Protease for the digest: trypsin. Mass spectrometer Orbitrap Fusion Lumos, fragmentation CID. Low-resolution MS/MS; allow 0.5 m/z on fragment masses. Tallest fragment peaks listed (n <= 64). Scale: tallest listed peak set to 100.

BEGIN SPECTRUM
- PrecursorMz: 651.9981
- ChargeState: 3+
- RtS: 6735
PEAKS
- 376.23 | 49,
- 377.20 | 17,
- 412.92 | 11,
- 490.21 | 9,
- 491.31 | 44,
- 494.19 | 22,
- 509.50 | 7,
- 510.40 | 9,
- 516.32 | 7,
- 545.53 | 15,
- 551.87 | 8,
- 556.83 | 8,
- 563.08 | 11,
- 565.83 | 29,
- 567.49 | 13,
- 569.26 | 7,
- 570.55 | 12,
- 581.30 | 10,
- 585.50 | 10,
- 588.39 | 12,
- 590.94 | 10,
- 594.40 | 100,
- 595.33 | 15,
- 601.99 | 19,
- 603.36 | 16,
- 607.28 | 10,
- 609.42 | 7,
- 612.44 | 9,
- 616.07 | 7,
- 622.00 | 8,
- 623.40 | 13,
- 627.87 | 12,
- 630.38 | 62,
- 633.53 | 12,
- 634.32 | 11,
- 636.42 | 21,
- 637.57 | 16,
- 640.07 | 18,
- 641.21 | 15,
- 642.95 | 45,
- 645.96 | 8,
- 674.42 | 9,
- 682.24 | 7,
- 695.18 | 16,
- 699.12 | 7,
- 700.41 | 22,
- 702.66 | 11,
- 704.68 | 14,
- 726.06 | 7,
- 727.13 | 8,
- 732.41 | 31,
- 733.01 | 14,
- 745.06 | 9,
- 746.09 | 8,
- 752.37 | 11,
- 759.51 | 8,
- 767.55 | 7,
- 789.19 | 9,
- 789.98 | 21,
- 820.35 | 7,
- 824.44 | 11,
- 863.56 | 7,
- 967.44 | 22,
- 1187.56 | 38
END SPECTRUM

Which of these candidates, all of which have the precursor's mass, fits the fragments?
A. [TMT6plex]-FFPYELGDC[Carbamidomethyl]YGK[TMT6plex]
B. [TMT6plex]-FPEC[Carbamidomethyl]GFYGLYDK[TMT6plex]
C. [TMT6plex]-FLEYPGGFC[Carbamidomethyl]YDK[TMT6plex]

B: [TMT6plex]-FPEC[Carbamidomethyl]GFYGLYDK[TMT6plex]. Matched b and y ions stand at 4 for A, 13 for B and 7 for C.

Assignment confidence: 99%
Assignments: y1 (376.23), y2 (491.31), y4 (767.55), y5 (824.44), y5++ (412.92), y6++ (494.19), b3 (603.36), b5 (820.35), b6 (967.44), b7++ (565.83), b8 (1187.56), b8++ (594.40), b10++ (732.41), b7-H2O++ (556.83), parent-H2O+++ (645.96)